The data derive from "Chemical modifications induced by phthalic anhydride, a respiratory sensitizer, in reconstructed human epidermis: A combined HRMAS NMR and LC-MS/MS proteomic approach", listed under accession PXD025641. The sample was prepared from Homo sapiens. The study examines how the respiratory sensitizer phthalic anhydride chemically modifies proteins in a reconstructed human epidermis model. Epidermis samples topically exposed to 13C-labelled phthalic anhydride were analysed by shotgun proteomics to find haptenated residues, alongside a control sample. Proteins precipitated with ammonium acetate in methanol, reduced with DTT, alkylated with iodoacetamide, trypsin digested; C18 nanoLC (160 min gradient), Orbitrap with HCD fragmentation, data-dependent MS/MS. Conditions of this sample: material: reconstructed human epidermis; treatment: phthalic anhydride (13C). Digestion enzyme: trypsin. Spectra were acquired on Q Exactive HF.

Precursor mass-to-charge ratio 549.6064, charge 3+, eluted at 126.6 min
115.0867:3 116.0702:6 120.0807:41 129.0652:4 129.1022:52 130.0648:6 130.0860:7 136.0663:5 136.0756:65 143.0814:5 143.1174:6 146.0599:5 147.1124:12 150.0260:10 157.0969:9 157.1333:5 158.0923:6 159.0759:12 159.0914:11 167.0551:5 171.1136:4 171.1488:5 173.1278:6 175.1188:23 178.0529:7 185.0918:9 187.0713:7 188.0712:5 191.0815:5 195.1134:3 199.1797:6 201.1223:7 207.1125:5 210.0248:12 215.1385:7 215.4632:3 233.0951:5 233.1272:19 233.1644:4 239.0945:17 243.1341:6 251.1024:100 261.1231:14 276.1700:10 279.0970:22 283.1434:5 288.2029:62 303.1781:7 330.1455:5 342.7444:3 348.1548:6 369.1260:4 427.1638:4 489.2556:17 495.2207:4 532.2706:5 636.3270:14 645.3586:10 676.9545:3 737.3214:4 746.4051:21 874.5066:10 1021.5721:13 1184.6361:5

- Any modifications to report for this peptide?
  No modifications to list.

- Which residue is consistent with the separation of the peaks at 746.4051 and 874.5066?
  That is a gap of 128.1015, so it matches lysine (K) (residue mass 128.0950).

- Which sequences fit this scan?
  DYSPYFKTIEDLR
How sure: confident

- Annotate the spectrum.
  [(120.0807, "imm(F)"), (136.0756, "imm(Y)"), (157.0969, "SP-CO internal"), (158.0923, "y1-NH3+"), (175.1188, "y1+"), (185.0918, "SP internal"), (215.1385, "TI internal"), (233.1272, "PY-CO internal"), (243.1341, "IE internal"), (251.1024, "a2+"), (261.1231, "PY internal"), (276.1700, "FK internal"), (279.0970, "b2+"), (288.2029, "y2+"), (330.1455, "YSP-H2O internal"), (348.1548, "YSP internal"), (495.2207, "SPYF internal"), (532.2706, "y4+"), (645.3586, "y5+"), (746.4051, "y6+"), (874.5066, "y7+"), (1021.5721, "y8+"), (1184.6361, "y9+")]

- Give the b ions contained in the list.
  b2.

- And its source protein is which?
  Keratin, type I cytoskeletal 14 (KRT14, P02533), residues 161 to 173; number of other genes with the same peptide: 1.